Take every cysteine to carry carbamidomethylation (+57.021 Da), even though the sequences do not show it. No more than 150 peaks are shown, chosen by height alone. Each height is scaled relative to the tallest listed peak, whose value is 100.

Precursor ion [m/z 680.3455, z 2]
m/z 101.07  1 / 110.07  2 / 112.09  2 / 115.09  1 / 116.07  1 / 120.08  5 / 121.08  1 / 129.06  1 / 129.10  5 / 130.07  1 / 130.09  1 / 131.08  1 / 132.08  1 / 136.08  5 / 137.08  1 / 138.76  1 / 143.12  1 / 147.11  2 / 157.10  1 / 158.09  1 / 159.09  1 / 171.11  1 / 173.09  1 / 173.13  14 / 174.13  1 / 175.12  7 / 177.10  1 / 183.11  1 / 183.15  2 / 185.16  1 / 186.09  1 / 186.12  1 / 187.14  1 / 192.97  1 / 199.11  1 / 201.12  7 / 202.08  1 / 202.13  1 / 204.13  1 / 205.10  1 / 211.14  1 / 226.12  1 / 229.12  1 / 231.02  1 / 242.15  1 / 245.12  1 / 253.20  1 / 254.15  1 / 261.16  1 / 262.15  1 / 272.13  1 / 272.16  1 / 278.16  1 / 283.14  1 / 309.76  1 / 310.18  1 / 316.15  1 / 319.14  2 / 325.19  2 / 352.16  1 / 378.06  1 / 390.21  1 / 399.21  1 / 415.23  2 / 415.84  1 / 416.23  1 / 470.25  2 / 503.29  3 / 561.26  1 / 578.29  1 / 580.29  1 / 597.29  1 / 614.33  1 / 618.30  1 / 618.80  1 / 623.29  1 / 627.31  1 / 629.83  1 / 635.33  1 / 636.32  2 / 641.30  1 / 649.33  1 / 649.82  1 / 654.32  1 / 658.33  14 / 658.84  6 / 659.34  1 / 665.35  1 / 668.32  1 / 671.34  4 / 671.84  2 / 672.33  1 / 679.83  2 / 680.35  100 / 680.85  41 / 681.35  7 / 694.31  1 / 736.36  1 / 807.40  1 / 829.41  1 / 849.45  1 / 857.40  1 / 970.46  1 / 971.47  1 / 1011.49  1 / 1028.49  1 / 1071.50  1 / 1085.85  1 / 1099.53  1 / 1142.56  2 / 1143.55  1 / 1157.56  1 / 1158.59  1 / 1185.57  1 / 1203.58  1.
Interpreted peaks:
175.12,y1+ +R
262.15,y2+ +S
503.29,y4+ +IQ
654.32,y5+ +E[Cation:Na]
580.29,y10++
629.83,y11++ +V
201.12,b2+ +TV
272.16,b3+ +A
857.40,b8+
1185.57,b11+ +IQS
158.09,y1-NH3+
245.12,y2-NH3+
694.31,y6-NH3+
807.40,y7-NH3+
970.46,y8-NH3+
1071.50,y9-NH3+
183.11,b2-H2O+
254.15,b3-H2O+
173.13,a2+
829.41,a8+
671.34,prec-H2O++
680.35,prec++
143.12,int(VA-CO)
171.11,int(VA)
173.09,int(AT)
242.15,int(IQ)
101.07,immonium Q
112.09,immonium R-NH3
136.08,immonium Y
137.08,immonium Y 13C
174.13,a2+ 13C
202.13,b2+ 13C
680.85,prec++ 13C
681.35,prec++ 13C2
971.47,y8-NH3+ 13C
Top hit: TVATYLGEIQSR and a sodium ion in place of a proton (+21.982 Da), position not fixed by the fragments
Match confidence: strong, 90%
Neutral mass: 1358.676 Da

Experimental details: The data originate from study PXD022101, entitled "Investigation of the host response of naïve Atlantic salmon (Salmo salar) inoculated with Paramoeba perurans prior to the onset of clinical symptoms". The material is from Salmo salar. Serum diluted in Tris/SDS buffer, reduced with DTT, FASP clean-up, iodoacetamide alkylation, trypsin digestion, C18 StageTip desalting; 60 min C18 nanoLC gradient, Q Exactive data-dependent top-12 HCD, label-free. Digestion protease: trypsin. Instrument and fragmentation method: Q Exactive, HCD.